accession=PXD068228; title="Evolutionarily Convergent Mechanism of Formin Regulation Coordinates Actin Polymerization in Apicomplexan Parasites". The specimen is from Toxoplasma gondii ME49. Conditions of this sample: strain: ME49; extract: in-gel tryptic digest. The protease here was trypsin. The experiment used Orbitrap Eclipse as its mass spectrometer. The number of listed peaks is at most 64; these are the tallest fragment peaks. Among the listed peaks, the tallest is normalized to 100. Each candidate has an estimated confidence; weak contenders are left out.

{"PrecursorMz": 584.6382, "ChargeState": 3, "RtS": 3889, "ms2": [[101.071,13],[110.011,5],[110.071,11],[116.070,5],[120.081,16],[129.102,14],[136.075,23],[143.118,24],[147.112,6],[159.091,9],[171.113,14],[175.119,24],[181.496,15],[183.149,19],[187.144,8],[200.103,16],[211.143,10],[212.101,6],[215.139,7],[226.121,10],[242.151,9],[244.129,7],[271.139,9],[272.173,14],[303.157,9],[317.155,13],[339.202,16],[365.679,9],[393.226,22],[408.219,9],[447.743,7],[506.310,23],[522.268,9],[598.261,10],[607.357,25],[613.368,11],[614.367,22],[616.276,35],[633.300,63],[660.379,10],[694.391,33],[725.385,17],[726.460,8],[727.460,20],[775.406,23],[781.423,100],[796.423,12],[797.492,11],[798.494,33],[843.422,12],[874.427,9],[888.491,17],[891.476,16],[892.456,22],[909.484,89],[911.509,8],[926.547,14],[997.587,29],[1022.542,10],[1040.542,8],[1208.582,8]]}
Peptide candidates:
* DKFNQPLQSSTLAFR (strong, 90%)
Chemical formula: C78H122N22O24
Explained intensity: 54%
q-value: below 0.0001
Taxon: Toxoplasma gondii
Measured neutral mass: 1750.893 Da
Order not shown by the fragments: D1-K2, F3-Q5, A13-F14
Peak labels:
m/z 101.071: imm(Q)
m/z 120.081: imm(F)
m/z 175.119: y1
m/z 183.149: int PL-CO
m/z 187.144: int TL-CO
m/z 211.143: int PL
m/z 215.139: int TL
m/z 226.121: b2-H2O
m/z 242.151: int LQ
m/z 244.129: b2
m/z 317.155: b5++
m/z 339.202: int QPL
m/z 365.679: b6++
m/z 393.226: y3
m/z 506.310: y4
m/z 607.357: y5
m/z 616.276: b5-NH3
m/z 633.300: b5
m/z 694.391: y6
m/z 781.423: y7
m/z 891.476: y8-H2O
m/z 892.456: y8-NH3
m/z 909.484: y8